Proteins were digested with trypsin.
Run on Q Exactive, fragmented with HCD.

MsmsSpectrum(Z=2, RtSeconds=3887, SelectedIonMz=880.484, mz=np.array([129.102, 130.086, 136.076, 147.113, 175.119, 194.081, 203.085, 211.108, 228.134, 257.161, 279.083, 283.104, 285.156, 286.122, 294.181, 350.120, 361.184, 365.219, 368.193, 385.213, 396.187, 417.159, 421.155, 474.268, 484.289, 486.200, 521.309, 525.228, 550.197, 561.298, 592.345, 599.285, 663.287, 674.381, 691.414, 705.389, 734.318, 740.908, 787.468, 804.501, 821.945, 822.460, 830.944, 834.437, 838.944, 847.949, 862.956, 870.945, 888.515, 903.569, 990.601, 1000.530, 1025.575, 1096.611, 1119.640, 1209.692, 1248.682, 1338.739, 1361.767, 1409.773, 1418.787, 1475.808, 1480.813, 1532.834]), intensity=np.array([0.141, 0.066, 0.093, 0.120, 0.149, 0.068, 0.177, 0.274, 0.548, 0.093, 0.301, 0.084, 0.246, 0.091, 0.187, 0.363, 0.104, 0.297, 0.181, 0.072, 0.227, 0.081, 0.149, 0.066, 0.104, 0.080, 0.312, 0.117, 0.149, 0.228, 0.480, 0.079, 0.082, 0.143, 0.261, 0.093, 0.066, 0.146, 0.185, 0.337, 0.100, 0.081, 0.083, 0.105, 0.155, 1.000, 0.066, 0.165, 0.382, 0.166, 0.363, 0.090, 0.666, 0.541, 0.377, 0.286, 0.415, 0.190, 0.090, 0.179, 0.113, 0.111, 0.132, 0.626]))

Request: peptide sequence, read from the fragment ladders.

Precursor m/z = 880.484, charge = 2+, neutral mass = 1758.953 Da.

y series, C-terminal end first, starting from the mass of water plus a proton (19.018):
y1 147.113: +128.095 = K
y2 294.181: +147.068 = F
y3 365.219: +71.038 = A
y ion 521.309: +156.090 = tentatively R, or G + V, order unknown
y ion 592.345: +71.036 = A
y ion 691.414: +99.069 = V
y ion 804.501: +113.087 = L/I
y ion 903.569: +99.068 = V
y ion 990.601: +87.032 = S
y ion 1119.640: +129.039 = E
y ion 1248.682: +129.042 = E
y ion 1361.767: +113.085 = L/I
y ion 1418.787: +57.020 = G
y ion 1475.808: +57.021 = G
y ion 1532.834: +57.026 = G
Intact peptide (MH+) less the final y ion: 227.13 = tentatively A + R, or L/I + N, or Q + V, order unknown

In the b series, reading runs from the N-terminus and begins at a proton (1.007):
b2 228.134: +227.127 = tentatively A + R, or L/I + N, or Q + V, order unknown
b3 285.156: +57.022 = G

Result: <gap 227.127>GGGLEESVLVA<gap 156.090>AFK, incomplete where a mass is shown. Leu and Ile weigh the same, so both are written L.

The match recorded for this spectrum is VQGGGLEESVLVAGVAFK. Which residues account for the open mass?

227.127 = VQ (calculated 227.127)
156.090 = GV (calculated 156.090)
The peptide's calculated mass is 1758.952 Da.

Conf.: very high, 99%
Peaks accounted for:
  129.102 y(1)-H2O
  130.086 y(1)-NH3
  147.113 y(1)
  211.108 b(2)-NH3
  228.134 b(2)
  257.161 a(3)
  285.156 b(3)
  294.181 y(2)
  365.219 y(3)
  521.309 y(5)
  592.345 y(6)
  674.381 y(7)-NH3
  691.414 y(7)
  787.468 y(8)-NH3
  804.501 y(8)
  821.945 y(17)-H2O 2+
  830.944 y(17) 2+
  903.569 y(9)
  990.601 y(10)
  1119.640 y(11)
  1248.682 y(12)
  1361.767 y(13)
  1418.787 y(14)
  1475.808 y(15)
  1532.834 y(16)
Likely also present: M(+15.99)MAAELAHTLLSLGER, 2+, precursor 879.95. Ions: y(1) 175.119, b(2) 279.083, b(3) 350.120, y(3) 361.184, b(4) 421.155, y(4) 474.268, b(5) 550.197, y(5) 561.298, b(6) 663.287, b(7) 734.318, y(8) 888.515, y(9) 1025.575, y(10) 1096.611, y(11) 1209.692, y(12) 1338.739, y(13) 1409.773, y(14) 1480.813